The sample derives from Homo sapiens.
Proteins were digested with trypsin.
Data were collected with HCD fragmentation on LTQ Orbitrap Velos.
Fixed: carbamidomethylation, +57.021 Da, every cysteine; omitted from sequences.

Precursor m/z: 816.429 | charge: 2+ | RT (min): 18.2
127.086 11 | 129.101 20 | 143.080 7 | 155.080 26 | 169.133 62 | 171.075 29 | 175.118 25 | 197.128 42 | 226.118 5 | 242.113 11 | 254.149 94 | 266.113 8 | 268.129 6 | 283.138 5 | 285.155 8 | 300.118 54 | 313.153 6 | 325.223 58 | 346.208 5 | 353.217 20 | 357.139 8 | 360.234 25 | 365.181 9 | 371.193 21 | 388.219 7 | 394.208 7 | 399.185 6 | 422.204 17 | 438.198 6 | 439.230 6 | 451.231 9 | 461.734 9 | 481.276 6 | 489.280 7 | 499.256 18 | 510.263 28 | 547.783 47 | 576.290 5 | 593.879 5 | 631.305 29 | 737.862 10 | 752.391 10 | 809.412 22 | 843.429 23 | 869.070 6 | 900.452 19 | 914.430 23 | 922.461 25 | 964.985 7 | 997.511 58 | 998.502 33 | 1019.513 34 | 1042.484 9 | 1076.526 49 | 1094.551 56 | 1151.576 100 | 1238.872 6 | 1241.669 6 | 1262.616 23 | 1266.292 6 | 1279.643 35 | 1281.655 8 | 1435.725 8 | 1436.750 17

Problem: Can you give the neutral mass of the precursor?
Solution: The value is 1630.843 Da, the product of (m/z − 1.00728) and 2.

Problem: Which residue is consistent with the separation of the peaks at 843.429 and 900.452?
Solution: Difference 57.023, in line with glycine (G) (residue mass 57.021).

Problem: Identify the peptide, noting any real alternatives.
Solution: PVGVQGPPGPAGEEGKR
Confidence: 99%

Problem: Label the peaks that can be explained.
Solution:
int(GP-CO)	127.086
int(GP)	155.080
a2	169.133
y1	175.118
b2	197.128
int(GPA)	226.118
b3	254.149
int(QGP)	283.138
int(GVQ)	285.155
a4	325.223
b4	353.217
y3	360.234
b5	481.276
y4	489.280
y10++	499.256
y11++	547.783
y12++	576.290
y8	843.429
y9	900.452
y10	997.511
y10 13C	998.502
y11	1094.551
y12	1151.576
y13-NH3	1262.616
y13	1279.643
y15	1435.725

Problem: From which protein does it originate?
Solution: Collagen alpha-1(I) chain (COL1A1, P02452), residues 453 to 469.

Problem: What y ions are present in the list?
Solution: y1, y3, y4, y8, y9, y10, y11, y12, y13 and y15.

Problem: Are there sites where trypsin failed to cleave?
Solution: 1, after K16.

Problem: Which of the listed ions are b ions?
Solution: b2, b3, b4 and b5.